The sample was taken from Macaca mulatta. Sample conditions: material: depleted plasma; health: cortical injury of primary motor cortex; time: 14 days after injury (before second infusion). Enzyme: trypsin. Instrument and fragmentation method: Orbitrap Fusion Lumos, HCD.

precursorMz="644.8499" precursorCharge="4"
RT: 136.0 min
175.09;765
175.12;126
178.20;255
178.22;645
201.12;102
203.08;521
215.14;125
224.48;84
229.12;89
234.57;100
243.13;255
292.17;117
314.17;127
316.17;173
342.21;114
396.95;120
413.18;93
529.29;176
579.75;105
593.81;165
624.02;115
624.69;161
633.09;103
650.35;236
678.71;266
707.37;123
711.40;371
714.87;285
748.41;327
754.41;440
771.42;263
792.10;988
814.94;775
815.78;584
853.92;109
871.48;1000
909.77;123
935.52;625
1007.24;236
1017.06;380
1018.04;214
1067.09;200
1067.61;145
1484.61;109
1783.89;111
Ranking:
  MALEVYKLSLEIEQLELQRDR, firm, 99%
Modifications: none
Theoretical neutral mass: 2575.3680 Da
Error: +1.0 ppm
Explained intensity: 71%
Bonds covered: 14 of 20
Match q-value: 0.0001
Residues whose order the peaks leave open: Q14-D20
Identified fragments:
y1: 175.12
y8(2+): 529.29
y9(2+): 593.81
y10(2+): 650.35
y11(2+): 714.87
y12(2+): 771.42
y13(2+): 814.94
y14(2+): 871.48
y15(2+): 935.52
y15(3+): 624.02
y16(2+): 1017.06
y17(3+): 711.40
y18(3+): 754.41
y19(3+): 792.10
y20(3+): 815.78
b2: 203.08
b3: 316.17
a2: 175.09
int(LS): 201.12
int(LE-CO): 215.14
int(EV): 229.12
int(LE): 243.13
int(YK): 292.17
int(ALE): 314.17
int(LEV): 342.21